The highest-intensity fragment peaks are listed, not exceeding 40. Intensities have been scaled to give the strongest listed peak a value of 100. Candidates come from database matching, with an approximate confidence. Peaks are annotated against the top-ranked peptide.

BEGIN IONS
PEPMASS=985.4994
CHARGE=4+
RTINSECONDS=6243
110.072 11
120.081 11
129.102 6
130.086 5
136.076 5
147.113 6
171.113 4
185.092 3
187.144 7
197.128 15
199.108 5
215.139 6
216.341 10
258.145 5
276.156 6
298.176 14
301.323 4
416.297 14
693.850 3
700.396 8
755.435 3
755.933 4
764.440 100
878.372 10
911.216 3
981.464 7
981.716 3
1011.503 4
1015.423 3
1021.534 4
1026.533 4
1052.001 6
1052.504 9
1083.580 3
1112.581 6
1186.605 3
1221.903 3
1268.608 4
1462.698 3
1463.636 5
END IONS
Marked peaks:
| m/z | ion |
|---|---|
| 110.072 | imm H |
| 120.081 | imm F |
| 129.102 | y_1-H2O |
| 130.086 | y_1-NH3 |
| 136.076 | imm Y |
| 147.113 | y_1 |
| 187.144 | a_2 |
| 197.128 | b_2-H2O |
| 215.139 | b_2 |
| 258.145 | internal VSA |
| 298.176 | b_3-H2O |
| 416.297 | y_3 |
Suggested sequence: LTTPTYGDLNHLVSATMSGVTTC(diox)LRFP(ox)GQLNADLRK (long shot, 20%) / LTTPTYGDLNHLVSATM(ox)SGVTTC(diox)LRFPGQLNADLRK (long shot, 10%)
Neutral mass: 3937.968 Da

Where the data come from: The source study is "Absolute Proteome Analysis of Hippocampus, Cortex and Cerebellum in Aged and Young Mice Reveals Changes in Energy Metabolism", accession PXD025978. The specimen is from Mus musculus. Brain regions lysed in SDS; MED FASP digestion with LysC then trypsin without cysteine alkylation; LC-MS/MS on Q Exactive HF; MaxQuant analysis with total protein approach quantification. Conditions of this sample: strain: C57BL/10J; extract: SDS lysate, MED FASP LysC and trypsin digest. Proteins were subjected to digestion with trypsin. Acquisition: HCD on Q Exactive HF.